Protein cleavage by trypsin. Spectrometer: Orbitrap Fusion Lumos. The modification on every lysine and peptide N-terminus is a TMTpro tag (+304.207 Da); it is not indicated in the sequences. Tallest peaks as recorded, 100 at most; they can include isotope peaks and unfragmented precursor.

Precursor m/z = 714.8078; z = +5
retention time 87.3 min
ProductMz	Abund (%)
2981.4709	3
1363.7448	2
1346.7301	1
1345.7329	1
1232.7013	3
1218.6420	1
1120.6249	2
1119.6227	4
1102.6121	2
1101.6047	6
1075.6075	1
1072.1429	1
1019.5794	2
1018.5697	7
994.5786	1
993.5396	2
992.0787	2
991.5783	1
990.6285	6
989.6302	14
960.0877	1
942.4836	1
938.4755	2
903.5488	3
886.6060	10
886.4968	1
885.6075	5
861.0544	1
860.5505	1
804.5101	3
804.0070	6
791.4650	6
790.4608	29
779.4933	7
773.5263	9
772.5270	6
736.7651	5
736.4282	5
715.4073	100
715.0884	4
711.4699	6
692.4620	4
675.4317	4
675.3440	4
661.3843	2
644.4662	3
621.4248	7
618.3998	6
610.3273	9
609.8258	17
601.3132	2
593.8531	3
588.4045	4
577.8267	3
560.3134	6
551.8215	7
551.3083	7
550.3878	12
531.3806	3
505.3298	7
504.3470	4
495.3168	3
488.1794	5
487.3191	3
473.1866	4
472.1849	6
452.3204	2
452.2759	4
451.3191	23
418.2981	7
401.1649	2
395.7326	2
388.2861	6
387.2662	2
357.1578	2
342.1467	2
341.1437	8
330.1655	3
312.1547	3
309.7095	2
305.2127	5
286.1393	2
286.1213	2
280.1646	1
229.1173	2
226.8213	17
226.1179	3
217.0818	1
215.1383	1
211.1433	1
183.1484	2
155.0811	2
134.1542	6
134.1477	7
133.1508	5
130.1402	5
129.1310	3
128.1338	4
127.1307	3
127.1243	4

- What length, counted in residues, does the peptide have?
  25 amino acid residues.

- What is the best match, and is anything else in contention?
  LSLGDLDTLMPQDM[+15.9949]INAKPISAAVK, 99%

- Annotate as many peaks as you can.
  - 790.4608: b5
- 451.3191: y1
- 989.6302: y7
- 550.3878: y2
- 341.1437: internal PQD
- 418.2981: b1
- 779.4933: y5
- 505.3298: b2
- 621.4248: y3
- 134.1477: reporter ion
- 1018.5697: b7
- 1101.6047: b8-18
- 472.1849: internal MPQD
- 990.6285: y7 iso1
- 804.0070: y10^2+
- 134.1542: reporter ion
- 791.4650: b5 iso1
- 711.4699: y8^2+
- 133.1508: reporter ion
- 736.7651: y15^3+ iso1
- 736.4282: y15^3+
- 305.2127: intact tag
- 488.1794: internal PQDM[+15.9949]
- 130.1402: reporter ion
- 675.4317: b4
- 692.4620: y4
- 128.1338: reporter ion
- 473.1866: internal MPQD iso1
- 127.1243: reporter ion
- 1119.6227: b8
- 504.3470: internal AK
- 127.1307: reporter ion
- 903.5488: b6
- 226.1179: internal PQ
- 804.5101: y10^2+ iso1
- 495.3168: y7^2+
- 1232.7013: b9
- 312.1547: internal LDT-18
- 487.3191: b2-18
- 330.1655: internal LDT
- 129.1310: reporter ion
- 1363.7448: b10
- 1102.6121: b8-18 iso1
- 401.1649: internal GDLD
- 452.3204: y1 iso1
- 357.1578: internal MPQ
- 661.3843: y13^3+
- 183.1484: internal PI-28
- 1019.5794: b7 iso1
- 342.1467: internal PQD iso1
- 992.0787: y13^2+ iso1
- 286.1393: internal LGD
- 1120.6249: b8 iso1
- 229.1173: internal DL
- 991.5783: y13^2+
- 1345.7329: b10-18
- 215.1383: internal TL
- 861.0544: y11^2+ iso1
- 860.5505: y11^2+
- 1346.7301: b10-18 iso1
- 211.1433: internal PI
- 217.0818: internal DT

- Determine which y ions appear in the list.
  y1, y2, y3, y4, y5, y7, y8, y10, y11, y13 and y15.

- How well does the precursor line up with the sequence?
  Calculation gives m/z 714.8079, hence an error of -0.1 ppm.